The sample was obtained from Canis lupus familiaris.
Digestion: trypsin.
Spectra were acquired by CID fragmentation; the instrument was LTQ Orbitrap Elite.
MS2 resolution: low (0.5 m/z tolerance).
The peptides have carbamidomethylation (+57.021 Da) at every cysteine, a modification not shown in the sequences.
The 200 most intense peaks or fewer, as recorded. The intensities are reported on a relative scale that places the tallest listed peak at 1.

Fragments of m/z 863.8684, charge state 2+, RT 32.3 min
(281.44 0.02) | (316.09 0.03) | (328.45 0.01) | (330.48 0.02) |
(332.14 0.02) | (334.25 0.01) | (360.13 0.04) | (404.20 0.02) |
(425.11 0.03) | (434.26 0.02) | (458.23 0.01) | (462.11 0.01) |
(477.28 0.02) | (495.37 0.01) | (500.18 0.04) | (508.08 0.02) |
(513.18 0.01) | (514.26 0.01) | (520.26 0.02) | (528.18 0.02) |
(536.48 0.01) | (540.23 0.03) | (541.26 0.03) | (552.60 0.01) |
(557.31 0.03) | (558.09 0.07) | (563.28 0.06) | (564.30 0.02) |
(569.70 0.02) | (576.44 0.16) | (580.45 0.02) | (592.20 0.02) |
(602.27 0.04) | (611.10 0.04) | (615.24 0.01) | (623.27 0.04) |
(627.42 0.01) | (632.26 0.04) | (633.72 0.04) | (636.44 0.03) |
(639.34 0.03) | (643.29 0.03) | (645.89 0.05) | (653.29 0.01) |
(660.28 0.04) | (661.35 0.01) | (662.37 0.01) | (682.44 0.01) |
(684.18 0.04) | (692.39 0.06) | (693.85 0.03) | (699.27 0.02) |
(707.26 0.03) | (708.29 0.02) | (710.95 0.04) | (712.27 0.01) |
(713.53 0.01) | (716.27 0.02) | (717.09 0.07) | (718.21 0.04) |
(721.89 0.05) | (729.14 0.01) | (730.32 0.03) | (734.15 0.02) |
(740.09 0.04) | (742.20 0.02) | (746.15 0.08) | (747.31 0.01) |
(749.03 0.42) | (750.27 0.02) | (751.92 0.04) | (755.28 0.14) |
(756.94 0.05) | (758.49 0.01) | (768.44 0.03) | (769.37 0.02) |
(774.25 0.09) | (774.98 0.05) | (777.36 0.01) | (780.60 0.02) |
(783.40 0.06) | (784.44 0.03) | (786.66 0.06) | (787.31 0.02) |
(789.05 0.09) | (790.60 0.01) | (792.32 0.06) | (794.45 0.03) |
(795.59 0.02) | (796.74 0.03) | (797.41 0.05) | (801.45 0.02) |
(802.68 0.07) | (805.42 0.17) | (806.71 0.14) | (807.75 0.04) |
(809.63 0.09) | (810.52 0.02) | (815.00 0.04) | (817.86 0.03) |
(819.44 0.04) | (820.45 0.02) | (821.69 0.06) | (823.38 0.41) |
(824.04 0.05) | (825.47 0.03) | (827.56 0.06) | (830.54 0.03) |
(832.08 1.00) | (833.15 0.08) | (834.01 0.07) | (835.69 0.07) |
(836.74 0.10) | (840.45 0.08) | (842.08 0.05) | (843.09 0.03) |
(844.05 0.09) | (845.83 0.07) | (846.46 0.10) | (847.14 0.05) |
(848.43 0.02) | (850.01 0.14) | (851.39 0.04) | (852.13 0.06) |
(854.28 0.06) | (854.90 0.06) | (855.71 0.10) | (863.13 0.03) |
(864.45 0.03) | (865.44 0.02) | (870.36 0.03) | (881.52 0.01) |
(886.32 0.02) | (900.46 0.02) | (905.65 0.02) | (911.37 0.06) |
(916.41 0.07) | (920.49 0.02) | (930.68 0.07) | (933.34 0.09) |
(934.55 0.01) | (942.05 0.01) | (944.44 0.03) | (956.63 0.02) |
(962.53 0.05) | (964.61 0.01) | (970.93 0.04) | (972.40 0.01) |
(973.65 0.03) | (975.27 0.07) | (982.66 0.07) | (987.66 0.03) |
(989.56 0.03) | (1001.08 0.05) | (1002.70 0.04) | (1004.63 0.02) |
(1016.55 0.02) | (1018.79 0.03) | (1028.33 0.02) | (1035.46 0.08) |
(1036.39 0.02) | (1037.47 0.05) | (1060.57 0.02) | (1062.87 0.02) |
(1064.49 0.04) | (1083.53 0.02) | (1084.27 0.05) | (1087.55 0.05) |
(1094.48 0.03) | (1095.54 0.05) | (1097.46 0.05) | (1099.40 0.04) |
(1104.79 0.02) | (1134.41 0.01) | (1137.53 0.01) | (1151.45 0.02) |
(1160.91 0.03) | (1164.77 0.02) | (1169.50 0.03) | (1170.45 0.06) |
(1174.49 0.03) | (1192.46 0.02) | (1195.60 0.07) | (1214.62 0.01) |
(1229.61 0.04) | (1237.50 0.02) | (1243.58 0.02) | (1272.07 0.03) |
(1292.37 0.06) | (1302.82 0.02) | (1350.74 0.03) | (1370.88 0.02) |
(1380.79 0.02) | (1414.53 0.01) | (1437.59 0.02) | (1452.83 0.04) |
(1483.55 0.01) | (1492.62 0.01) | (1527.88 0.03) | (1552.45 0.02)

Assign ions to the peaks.
  434.26 y3
  563.28 y4
  692.39 y5
  805.42 y6
  933.34 y7
  749.03 y12++
  806.71 y13++
  360.13 b3
  1035.46 b9
  332.14 a3
  576.44 y9++ or b5
  855.71 parent-NH3++
  564.30 y4 isotope
  1036.39 b9 isotope

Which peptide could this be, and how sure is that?
1) DDETDM(ox)AKLEECVR	firm, 99%

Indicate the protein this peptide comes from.
Elongation factor 1-beta (EEF1B2, A0A8P0TTN3), residues 180 to 193 (not unique: other genes encoding it, 2).